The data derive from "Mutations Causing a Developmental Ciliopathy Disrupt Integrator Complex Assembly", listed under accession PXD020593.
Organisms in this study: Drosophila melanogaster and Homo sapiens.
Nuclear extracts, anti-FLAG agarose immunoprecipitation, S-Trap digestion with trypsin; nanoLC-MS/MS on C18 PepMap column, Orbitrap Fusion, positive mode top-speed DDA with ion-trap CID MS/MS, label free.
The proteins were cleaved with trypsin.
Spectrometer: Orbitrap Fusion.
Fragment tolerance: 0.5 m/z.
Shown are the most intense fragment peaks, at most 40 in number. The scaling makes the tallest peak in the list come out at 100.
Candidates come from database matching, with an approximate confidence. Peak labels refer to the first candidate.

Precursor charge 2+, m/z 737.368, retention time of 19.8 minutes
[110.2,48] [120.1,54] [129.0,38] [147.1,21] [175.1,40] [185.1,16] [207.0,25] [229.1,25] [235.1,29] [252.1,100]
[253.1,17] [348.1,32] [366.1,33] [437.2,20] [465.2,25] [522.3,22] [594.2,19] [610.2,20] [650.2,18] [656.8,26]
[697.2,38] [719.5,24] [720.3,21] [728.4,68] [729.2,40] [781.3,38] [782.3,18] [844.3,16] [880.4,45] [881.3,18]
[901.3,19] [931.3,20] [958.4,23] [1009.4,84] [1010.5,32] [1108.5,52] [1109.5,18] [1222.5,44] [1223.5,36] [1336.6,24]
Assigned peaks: 175.1 = y1, 522.3 = y4, 650.2 = y5, 781.3 = y6, 880.4 = y7, 1009.4 = y8, 1108.5 = y9, 1222.5 = y10, 1336.6 = y11, 252.1 = b2, 366.1 = b3, 465.2 = b4, 594.2 = b5, 229.1 = y2-17, 235.1 = b2-17, 348.1 = b3-18, 437.2 = a4, 728.4 = p-18^2, 729.2 = p-17^2, 782.3 = y6 isotope, 881.3 = y7 isotope, 1010.5 = y8 isotope, 1109.5 = y9 isotope, 1223.5 = y10 isotope
Shortlist: {"HNNVEVMQYLAR": 0.99}
Elemental formula: C63H100N20O19S
Matched intensity: 67%
Bond coverage: 9 of 11
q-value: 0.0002
Taxon: Drosophila melanogaster